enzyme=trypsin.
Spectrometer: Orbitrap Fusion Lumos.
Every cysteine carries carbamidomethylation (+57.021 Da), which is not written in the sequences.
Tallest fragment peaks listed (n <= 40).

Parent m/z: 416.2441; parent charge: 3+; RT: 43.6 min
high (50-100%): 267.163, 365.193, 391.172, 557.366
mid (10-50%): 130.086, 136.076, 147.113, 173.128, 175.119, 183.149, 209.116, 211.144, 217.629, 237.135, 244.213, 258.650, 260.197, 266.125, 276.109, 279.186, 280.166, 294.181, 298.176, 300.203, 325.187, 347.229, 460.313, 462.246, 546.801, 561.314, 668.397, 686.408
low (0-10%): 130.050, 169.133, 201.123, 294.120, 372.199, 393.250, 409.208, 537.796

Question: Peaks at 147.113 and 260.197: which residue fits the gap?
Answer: The spacing of 113.084 matches leucine or isoleucine (L/I), whose residue mass is 113.084.

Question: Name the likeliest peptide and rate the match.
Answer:
1. VHQPVEPLSIK (confidence 0.99)

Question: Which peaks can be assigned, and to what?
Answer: 147.113: y1 | 260.197: y2 | 347.229: y3 | 460.313: y4 | 557.366: y5 | 279.186: y5++ | 686.408: y6 | 237.135: b2 | 365.193: b3 | 462.246: b4 | 561.314: b5 | 130.086: y1-NH3 | 668.397: y6-H2O | 173.128: internal LS-CO | 183.149: internal PL-CO | 201.123: internal LS | 211.144: internal PL | 266.125: internal HQ | 280.166: internal PLS-H2O | 298.176: internal PLS | 325.187: internal QPV

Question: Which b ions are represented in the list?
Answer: b2, b3, b4 and b5.

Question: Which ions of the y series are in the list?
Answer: y1, y2, y3, y4, y5 and y6.

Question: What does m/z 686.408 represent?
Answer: m/z 686.408: y6, the last 6 residues (EPLSIK), charge 1+.